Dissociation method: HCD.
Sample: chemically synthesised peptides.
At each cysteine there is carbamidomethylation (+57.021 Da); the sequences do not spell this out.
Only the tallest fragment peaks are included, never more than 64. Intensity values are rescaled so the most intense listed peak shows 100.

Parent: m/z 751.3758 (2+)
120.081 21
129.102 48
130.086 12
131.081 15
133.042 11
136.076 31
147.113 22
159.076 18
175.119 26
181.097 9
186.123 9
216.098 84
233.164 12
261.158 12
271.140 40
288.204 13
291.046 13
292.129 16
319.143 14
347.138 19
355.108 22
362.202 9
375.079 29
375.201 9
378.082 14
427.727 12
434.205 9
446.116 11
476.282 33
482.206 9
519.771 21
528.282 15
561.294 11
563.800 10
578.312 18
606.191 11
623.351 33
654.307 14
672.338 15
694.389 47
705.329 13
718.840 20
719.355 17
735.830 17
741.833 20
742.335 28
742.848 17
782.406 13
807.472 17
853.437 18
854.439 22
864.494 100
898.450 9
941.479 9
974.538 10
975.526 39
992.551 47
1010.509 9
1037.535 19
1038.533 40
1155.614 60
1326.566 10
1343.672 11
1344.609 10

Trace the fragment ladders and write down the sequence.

Since the precursor at m/z 751.3758 has charge 2+, its neutral mass is 1500.737 Da.

Reading from the C-terminal end, the y series starts at water plus a proton (19.018):
y1 147.113: +128.095 = K
y 476.282: +329.169 = a stretch that the mass alone does not identify
y 623.351: +147.069 = F
y 694.389: +71.038 = A
y 807.472: +113.083 = L/I
y 864.494: +57.022 = G
y 992.551: +128.057 = Q
y 1155.614: +163.063 = Y
y 1343.672: +188.058 = a mass that would fit G + M
The gap from the last y ion to the whole peptide (MH+) is 158.07, which corresponds to a mass that would fit A + S, or G + T

In the b series, reading runs from the N-terminus and begins at a proton (1.007):
b2 159.076: +158.069 = a mass that would fit A + S, or G + T
b3 216.098: +57.022 = G
b4 347.138: +131.040 = M

So far the sequence reads {158.069}GMYQGLAF{329.169}K, with masses in place of the unread parts. Each L may be isoleucine.

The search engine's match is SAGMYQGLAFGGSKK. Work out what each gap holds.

158.069: SA, 158.069 by calculation
329.169: GGSK, 329.170 by calculation
Whole peptide: calculated 1500.739 Da, measured 1500.737.

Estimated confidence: 99%
Explained peaks: 120.081 -> imm. F, 129.102 -> y1-H2O, 130.086 -> y1-NH3, 131.081 -> a2, 136.076 -> imm. Y, 147.113 -> y1, 159.076 -> b2, 216.098 -> b3, 292.129 -> int YQ, 319.143 -> a4, 347.138 -> b4, 476.282 -> y5, 578.312 -> y11^2+, 623.351 -> y6, 672.338 -> y13^2+, 694.389 -> y7, 807.472 -> y8, 864.494 -> y9, 974.538 -> y10-H2O, 975.526 -> y10-NH3, 992.551 -> y10, 1155.614 -> y11, 1343.672 -> y13